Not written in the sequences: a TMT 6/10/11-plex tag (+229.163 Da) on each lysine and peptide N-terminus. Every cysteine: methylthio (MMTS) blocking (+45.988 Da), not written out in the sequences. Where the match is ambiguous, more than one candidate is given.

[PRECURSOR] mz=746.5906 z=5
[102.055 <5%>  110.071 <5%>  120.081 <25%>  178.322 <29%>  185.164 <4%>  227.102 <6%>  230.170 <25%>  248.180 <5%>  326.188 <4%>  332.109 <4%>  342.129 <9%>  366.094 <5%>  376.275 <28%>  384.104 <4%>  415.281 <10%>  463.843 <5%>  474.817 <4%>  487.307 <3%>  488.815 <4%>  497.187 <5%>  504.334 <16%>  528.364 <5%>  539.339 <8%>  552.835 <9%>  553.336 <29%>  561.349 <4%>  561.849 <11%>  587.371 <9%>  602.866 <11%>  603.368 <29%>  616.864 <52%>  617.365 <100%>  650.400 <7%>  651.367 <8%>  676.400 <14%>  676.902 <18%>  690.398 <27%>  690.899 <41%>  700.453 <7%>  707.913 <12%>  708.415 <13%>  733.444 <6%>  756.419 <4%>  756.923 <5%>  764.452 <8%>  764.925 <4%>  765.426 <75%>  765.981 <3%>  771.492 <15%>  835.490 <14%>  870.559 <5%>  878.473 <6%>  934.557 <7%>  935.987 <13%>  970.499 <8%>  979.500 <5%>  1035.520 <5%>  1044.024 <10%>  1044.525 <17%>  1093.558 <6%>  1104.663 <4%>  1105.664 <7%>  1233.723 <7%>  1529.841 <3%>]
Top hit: LKLLEEDDDPEDSEVICSFLVALM(ox)QK
Confidence in the match: 99%
Precursor error: -1.4 ppm; Matched intensity: 47%; Bond coverage: 16 of 25; Taxon: Mus musculus
Explained peaks:
[102.055 <5%>(imm E)  110.071 <5%>(unassigned)  120.081 <25%>(imm F)  178.322 <29%>(unassigned)  185.164 <4%>(unassigned)  227.102 <6%>(unassigned)  230.170 <25%>(tag ion)  248.180 <5%>(unassigned)  326.188 <4%>(y3++)  332.109 <4%>(internal EDS)  342.129 <9%>(internal DPE)  366.094 <5%>(internal CSF-H2O)  376.275 <28%>(y1)  384.104 <4%>(internal CSF)  415.281 <10%>(unassigned)  463.843 <5%>(b4++)  474.817 <4%>(unassigned)  487.307 <3%>(y2-NH3)  488.815 <4%>(unassigned)  497.187 <5%>(internal ICSF)  504.334 <16%>(y2)  528.364 <5%>(b5++)  539.339 <8%>(unassigned)  552.835 <9%>(unassigned)  553.336 <29%>(unassigned)  561.349 <4%>(unassigned)  561.849 <11%>(unassigned)  587.371 <9%>(y3-CH4SO)  602.866 <11%>(unassigned)  603.368 <29%>(unassigned)  616.864 <52%>(unassigned)  617.365 <100%>(unassigned)  650.400 <7%>(b7++)  651.367 <8%>(y3)  676.400 <14%>(unassigned)  676.902 <18%>(unassigned)  690.398 <27%>(unassigned)  690.899 <41%>(unassigned)  700.453 <7%>(y4-CH4SO)  707.913 <12%>(b8++)  708.415 <13%>(b8++ M+1)  733.444 <6%>(unassigned)  756.419 <4%>(b9-H2O++)  756.923 <5%>(b9-H2O++ M+1)  764.452 <8%>(y4)  764.925 <4%>(unassigned)  765.426 <75%>(b9++)  765.981 <3%>(unassigned)  771.492 <15%>(y5-CH4SO)  835.490 <14%>(y5)  870.559 <5%>(y6-CH4SO)  878.473 <6%>(b11++)  934.557 <7%>(y6)  935.987 <13%>(b12++)  970.499 <8%>(b13-H2O++)  979.500 <5%>(b13++)  1035.520 <5%>(b14-NH3++)  1044.024 <10%>(b14++)  1044.525 <17%>(b14++ M+1)  1093.558 <6%>(b15++)  1104.663 <4%>(unassigned)  1105.664 <7%>(unassigned)  1233.723 <7%>(unassigned)  1529.841 <3%>(b9)]

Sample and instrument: This sample is of Mus musculus origin. Sample conditions: strain: C57BL/6J; material: quadriceps muscle; extract: TiO2 phosphopeptide enrichment (acetyl-lysine flow-through); sex: female; mixed groups: young, aged, aged + Corylin, pooled reference. The proteins were cleaved with trypsin. Instrument | Orbitrap Fusion Lumos.